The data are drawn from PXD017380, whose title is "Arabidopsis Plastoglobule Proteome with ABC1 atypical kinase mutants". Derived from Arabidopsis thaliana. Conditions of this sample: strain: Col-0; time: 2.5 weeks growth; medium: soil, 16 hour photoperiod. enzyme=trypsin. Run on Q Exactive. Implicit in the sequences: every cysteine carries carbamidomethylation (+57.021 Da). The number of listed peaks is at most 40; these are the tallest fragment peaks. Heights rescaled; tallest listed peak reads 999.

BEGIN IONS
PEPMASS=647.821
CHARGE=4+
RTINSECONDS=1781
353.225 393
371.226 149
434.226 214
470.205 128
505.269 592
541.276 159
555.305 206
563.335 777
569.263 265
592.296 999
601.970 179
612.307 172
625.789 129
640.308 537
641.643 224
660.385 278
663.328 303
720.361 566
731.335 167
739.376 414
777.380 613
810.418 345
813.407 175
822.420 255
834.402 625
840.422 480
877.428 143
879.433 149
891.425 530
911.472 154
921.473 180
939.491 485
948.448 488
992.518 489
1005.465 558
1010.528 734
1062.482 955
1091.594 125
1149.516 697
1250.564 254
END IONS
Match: LASVPSGGGGGVAVASATSGGGGGGGASAAESK
Estimated probability: 99%
Modified residues: none
Formula: C104H174N34O43
Monoisotopic mass: 2587.2474 Da
Backbone bonds with an ion: 18 of 32
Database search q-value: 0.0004
Species: Arabidopsis thaliana
Neutral mass: 2587.255 Da
Annotation: 371.226 b4, 434.226 y4, 505.269 y5, 555.305 b6, 592.296 y6, 625.789 y16^2+, 663.328 y7, 720.361 y8, 731.335 y19-H2O^2+, 777.380 y9, 822.420 b11-H2O, 834.402 y10, 840.422 b11, 891.425 y11, 921.473 b12-H2O, 939.491 b12, 948.448 y12, 992.518 b13-H2O, 1005.465 y13, 1010.528 b13, 1062.482 y14, 1091.594 b14-H2O, 1149.516 y15, 1250.564 y16